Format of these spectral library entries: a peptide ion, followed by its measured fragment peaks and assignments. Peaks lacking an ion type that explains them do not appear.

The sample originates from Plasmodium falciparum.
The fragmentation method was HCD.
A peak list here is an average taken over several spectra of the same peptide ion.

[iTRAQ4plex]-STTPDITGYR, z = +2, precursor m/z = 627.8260
136.076 <277> "immonium Y"
145.109 <355> "cleaved tag"
158.092 <71> "y1-NH3"
175.119 <286> "y1"
204.146 <121> "a1"
213.087 <70> "int. PD"
215.139 <39> "int. IT"
232.141 <192> "b1"
321.156 <61> "y2-NH3"
326.171 <41> "int. PDI"
333.189 <93> "b2"
378.177 <66> "y3-NH3"
395.204 <54> "y3"
406.242 <69> "a3"
416.226 <168> "b3-H2O"
427.219 <29> "int. TPDI"
434.236 <122> "b3"
479.225 <84> "y4-NH3"
496.251 <103> "y4"
609.336 <766> "y5"
618.325 <43> "a5"
618.824 <143> "p-H2O 2+"
646.316 <264> "b5"
724.363 <91> "y6"
759.401 <59> "b6"
804.387 <45> "y7-NH3"
821.416 <1000> "y7"
917.470 <39> "b8"
922.463 <201> "y8"
1023.511 <388> "y9"
Est. probability: 0.99